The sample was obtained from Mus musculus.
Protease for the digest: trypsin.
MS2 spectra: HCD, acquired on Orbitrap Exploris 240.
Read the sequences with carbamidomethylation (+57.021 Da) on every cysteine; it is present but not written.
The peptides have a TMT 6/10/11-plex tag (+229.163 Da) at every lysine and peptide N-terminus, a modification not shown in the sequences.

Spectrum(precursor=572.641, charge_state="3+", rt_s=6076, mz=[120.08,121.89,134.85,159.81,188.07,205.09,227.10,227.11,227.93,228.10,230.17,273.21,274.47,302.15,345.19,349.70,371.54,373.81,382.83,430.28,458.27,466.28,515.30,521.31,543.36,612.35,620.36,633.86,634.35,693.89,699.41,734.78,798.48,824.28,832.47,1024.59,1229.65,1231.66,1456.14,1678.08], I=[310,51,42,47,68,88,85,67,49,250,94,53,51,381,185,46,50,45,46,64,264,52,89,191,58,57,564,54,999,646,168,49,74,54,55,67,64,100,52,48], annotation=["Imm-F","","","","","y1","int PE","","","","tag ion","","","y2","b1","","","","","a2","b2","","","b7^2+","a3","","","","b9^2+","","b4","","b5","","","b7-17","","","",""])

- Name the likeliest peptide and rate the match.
  1) DLLQVSRPEFPW | high, 99%

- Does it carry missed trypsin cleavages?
  Missed sites: 0.

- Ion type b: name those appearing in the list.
  b1, b2, b4, b5, b7 and b9.

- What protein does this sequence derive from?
  Proenkephalin-A (Penk, P22005), residues 67 to 78.